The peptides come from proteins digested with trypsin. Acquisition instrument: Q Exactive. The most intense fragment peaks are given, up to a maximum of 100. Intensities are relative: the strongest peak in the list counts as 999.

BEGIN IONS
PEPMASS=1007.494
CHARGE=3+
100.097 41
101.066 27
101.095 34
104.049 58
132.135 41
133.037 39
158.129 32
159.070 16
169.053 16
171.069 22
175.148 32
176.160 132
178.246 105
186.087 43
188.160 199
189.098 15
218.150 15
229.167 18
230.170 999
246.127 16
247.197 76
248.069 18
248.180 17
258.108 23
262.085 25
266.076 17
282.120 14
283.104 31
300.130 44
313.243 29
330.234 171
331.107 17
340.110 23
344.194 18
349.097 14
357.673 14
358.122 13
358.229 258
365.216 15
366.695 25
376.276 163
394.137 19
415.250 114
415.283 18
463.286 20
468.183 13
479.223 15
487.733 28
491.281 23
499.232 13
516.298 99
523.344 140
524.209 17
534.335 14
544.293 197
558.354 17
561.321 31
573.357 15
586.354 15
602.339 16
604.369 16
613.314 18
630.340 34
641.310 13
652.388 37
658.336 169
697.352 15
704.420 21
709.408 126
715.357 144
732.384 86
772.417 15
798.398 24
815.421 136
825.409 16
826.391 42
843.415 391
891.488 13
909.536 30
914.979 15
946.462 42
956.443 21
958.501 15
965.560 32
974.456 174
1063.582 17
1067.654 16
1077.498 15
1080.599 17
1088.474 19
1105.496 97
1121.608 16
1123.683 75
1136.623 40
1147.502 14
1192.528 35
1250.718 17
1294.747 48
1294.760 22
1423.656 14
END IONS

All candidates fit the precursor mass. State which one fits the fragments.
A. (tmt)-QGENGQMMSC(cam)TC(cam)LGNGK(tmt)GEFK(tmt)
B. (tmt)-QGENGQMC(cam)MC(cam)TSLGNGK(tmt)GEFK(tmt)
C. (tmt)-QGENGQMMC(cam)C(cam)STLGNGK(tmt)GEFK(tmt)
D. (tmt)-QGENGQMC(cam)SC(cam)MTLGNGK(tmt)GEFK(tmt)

Candidate A: (tmt)-QGENGQMMSC(cam)TC(cam)LGNGK(tmt)GEFK(tmt). The counts of b and y ions that match are 18 for A, 14 for B, 16 for C and 14 for D.

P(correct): 0.99
Annotation:
  186.087 internal GQ
  230.170 tag ion
  248.069 internal SC(cam)
  262.085 internal C(cam)T
  300.130 internal NGQ
  330.234 a1+
  358.229 b1+
  376.276 y1+
  415.250 b2+
  516.298 a3+
  523.344 y2+
  544.293 b3+
  586.354 internal GNGK(tmt)
  630.340 a4+
  641.310 b4-NH3+
  652.388 y3+
  658.336 b4+
  697.352 b5-H2O+
  704.420 y9++
  709.408 y4+
  715.357 b5+
  815.421 a6+
  825.409 b6-H2O+
  826.391 b6-NH3+
  843.415 b6+
  914.979 y12++
  946.462 a7+
  956.443 b7-H2O+
  958.501 y13++
  974.456 b7+
  1077.498 a8+
  1088.474 b8-NH3+
  1105.496 b8+
  1123.683 y6+
  1192.528 b9+
  1294.747 y8+